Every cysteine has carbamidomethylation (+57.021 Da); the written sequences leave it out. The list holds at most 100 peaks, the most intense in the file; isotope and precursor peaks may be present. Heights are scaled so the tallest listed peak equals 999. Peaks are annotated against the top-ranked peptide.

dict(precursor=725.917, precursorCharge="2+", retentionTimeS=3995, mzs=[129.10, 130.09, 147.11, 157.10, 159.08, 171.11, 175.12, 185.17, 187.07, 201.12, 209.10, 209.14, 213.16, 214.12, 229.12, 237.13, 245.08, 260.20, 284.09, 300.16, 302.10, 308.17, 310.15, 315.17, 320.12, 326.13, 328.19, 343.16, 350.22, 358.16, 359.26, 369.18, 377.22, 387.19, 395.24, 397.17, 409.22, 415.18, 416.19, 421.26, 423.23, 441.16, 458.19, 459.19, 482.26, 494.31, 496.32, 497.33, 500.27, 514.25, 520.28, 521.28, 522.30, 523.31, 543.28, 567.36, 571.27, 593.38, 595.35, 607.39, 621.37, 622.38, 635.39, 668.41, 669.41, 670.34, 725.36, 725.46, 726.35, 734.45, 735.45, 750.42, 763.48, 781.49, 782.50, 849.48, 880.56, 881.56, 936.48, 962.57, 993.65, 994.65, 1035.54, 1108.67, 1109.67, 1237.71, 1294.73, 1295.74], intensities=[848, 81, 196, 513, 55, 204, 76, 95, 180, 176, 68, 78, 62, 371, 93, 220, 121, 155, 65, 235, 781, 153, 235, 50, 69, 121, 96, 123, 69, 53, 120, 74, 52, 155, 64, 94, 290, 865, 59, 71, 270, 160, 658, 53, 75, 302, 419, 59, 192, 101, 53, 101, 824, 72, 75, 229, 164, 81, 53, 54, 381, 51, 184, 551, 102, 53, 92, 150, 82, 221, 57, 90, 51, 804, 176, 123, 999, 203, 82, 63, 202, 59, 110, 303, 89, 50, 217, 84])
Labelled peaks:
  147.11 y1 +K
  260.20 y2 +L
  359.26 y3 +V
  496.32 y4 +H
  567.36 y5 +A
  668.41 y6 +T
  781.49 y7 +I
  880.56 y8 +V
  993.65 y9 +I
  1108.67 y10 +D
  1237.71 y11 +E
  1294.73 y12 +G
  157.10 b1 +[Carbamyl]-L
  214.12 b2 +G
  343.16 b3 +E
  458.19 b4 +D
  571.27 b5 +I
  670.34 b6 +V
  130.09 y1-NH3
  763.48 y7-H2O
  129.10 a1
  315.17 a3
  543.28 a5
  159.08 int GE-CO
  185.17 int IV-CO
  187.07 int GE
  201.12 int DI-CO
  209.10 int AH
  209.14 int HV-CO
  213.16 int IV
  229.12 int DI
  237.13 int HV
  245.08 int ED
  284.09 int GED-H2O
  302.10 int GED
  308.17 int AHV
  310.15 int TAH
  328.19 int DIV
  350.22 int HVL
  358.16 int EDI
  409.22 int TAHV
  415.18 int GEDI
  421.26 int AHVL
  423.23 int ITAH
  416.19 int GEDI+i
  459.19 b4+i
  497.33 y4+i
  669.41 y6+i
  782.50 y7+i
  881.56 y8+i
  994.65 y9+i
  1109.67 y10+i
  1295.74 y12+i
Proposed peptides:
1. [Carbamyl]-LGEDIVITAHVLK (confident)
Mods: carbamylation on the N-terminus; Calculated mass: 1449.8191 Da; Share of listed intensity explained: 71%; Protein: Acyl-coenzyme A thioesterase 13 (ACOT13, Q9NPJ3); Position in protein: 96-108; Protein's organism: Homo sapiens; Residues the ladder does not order: none

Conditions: The specimen is from Homo sapiens. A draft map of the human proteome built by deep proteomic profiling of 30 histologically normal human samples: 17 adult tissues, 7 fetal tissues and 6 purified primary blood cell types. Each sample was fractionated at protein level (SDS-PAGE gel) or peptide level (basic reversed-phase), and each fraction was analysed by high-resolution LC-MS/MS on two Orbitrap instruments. Sample details: clinical group: histologically normal; time: adult; material: CD4+ T cells; extract: basic reversed-phase peptide fractionation; method: basic reversed-phase fractionation, LTQ Orbitrap Elite; fraction: 20. Cleavage enzyme: trypsin. Peptide fragmentation: HCD.